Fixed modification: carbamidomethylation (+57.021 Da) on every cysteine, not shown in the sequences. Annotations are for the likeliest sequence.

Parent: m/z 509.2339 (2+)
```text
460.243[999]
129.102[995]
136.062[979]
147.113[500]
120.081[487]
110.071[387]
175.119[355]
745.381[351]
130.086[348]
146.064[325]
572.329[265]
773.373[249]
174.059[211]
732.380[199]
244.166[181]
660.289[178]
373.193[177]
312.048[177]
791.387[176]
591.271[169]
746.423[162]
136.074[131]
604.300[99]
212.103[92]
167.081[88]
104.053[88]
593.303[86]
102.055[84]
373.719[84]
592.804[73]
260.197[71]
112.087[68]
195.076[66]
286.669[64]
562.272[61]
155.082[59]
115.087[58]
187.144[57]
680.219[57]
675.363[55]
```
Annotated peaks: imm. M at 104.053; imm. R-NH3 at 112.087; imm. F at 120.081; y1-H2O at 129.102; y1-NH3 at 130.086; a1 at 146.064; y1 at 147.113; b1 at 174.059; y2 at 260.197; y6-H3PO4 2+ at 373.719; p-H3PO4 2+ at 460.243; b4 at 591.271; b5-H3PO4 at 660.289; y6-H3PO4 at 746.423; b6-H3PO4 at 773.373
Ranking:
* [Acetyl]-MFRNS[Phospho]LK: 0.99
Formula: C41H69N12O14PS; Calculated mass: 1016.4515 Da; Intensity explained: 53%; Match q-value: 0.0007; Source protein: Protein TANC2 (TANC2, Q9HCD6); Position in protein: 1-7; Organism: Homo sapiens

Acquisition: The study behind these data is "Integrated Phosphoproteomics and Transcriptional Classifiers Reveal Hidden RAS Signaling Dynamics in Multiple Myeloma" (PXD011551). The sample originates from Homo sapiens. Experimental condition: health: multiple myeloma; strain: AMO-1; extract: phosphopeptide enrichment (Fe3+-IMAC). The proteins were cleaved with trypsin. Mass spectrometer: Q Exactive Plus. Fragmentation method: HCD.